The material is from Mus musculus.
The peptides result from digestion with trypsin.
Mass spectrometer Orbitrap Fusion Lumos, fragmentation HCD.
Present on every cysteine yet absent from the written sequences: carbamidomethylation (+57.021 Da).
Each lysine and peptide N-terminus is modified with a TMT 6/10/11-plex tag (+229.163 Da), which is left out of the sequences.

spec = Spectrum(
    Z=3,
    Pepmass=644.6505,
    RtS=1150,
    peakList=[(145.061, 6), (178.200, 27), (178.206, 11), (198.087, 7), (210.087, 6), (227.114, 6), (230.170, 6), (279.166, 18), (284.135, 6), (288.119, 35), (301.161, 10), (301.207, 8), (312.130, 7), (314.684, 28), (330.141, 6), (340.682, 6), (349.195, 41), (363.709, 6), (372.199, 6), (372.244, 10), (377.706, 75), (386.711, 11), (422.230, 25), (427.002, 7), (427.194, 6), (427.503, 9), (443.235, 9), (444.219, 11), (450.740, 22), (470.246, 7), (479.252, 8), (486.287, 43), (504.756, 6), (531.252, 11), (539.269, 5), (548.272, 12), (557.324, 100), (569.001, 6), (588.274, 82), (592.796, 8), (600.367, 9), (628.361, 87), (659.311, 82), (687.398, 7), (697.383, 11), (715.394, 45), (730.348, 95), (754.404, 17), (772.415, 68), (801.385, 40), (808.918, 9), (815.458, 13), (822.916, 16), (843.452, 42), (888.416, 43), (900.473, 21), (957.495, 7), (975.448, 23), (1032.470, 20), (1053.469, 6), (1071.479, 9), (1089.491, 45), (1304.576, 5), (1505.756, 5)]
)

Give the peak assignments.
288.119 [y3+ +PGD], 444.219 [y4+ +R], 531.252 [y5+ +S], 588.274 [y6+ +G], 659.311 [y7+ +A], 730.348 [y8+ +A], 801.385 [y9+ +A], 888.416 [y10+ +S], 975.448 [y11+ +S], 1032.470 [y12+ +G], 1089.491 [y13+ +G], 1304.576 [y16+ +SGA], 301.207 [b1+ +A], 372.244 [b2+ +A], 486.287 [b3+ +N], 557.324 [b4+ +A], 628.361 [b5+ +A], 715.394 [b6+ +S], 772.415 [b7+ +G], 843.452 [b8+ +A], 900.473 [b9+ +G], 957.495 [b10+ +G], 822.916 [b18++], 427.194 [y4-NH3+], 1071.479 [y13-H2O+], 697.383 [b6-H2O+], 754.404 [b7-H2O+], 600.367 [a5+], 687.398 [a6+], 815.458 [a8+], 145.061 [internal SG], 301.161 [internal GSR], 372.199 [internal AGSR], 230.170 [whole tag]

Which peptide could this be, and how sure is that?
{"AANAASGAGGSSAAAGSRPGD": 0.99}

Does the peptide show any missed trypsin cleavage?
No.

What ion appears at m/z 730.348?
That peak, m/z 730.348, is y8+: the last 8 residues (AAGSRPGD), charge 1+.

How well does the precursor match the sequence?
The calculated m/z comes out at 644.6505, for an error of 0.0 ppm.